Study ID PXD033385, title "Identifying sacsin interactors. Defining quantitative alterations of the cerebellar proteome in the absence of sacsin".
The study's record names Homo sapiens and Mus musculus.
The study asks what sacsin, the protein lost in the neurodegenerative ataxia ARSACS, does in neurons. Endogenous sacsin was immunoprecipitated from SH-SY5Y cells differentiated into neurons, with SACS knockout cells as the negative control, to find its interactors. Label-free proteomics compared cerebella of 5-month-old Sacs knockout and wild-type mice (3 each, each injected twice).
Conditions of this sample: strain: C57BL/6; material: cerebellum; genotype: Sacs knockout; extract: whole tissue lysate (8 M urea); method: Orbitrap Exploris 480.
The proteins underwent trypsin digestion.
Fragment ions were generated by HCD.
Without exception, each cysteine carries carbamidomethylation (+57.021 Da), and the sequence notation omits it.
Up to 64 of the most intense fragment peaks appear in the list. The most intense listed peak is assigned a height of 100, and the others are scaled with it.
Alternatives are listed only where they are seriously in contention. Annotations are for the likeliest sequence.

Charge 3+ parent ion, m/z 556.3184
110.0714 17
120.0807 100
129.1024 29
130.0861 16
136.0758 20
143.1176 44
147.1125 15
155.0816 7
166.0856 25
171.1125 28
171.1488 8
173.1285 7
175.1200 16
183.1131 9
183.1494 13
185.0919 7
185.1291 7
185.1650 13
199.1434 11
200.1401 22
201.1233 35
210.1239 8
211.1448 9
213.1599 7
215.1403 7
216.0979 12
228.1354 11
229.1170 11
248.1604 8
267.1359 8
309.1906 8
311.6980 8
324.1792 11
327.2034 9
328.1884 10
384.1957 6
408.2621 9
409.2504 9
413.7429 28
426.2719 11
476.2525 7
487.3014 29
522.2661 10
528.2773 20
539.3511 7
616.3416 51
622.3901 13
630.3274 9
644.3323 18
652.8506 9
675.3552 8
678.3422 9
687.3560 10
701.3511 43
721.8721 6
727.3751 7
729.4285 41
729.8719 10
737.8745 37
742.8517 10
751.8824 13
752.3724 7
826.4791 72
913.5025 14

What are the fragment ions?
175.12 (y1+ +R), 487.30 (y4+ +AQL), 616.34 (y5+ +E), 729.43 (y6+ +L), 826.48 (y7+ +P), 413.74 (y7++), 913.50 (y8+ +S), 228.14 (b2+ +QV), 327.20 (b3+ +V), 426.27 (b4+ +V), 539.35 (b5+ +L), 210.12 (b2-H2O+), 309.19 (b3-H2O+), 408.26 (b4-H2O+), 409.25 (b4-NH3+), 622.39 (b6-H2O+), 200.14 (a2+)

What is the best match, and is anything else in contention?
QVVVLTNSPLEAQLR [0.99]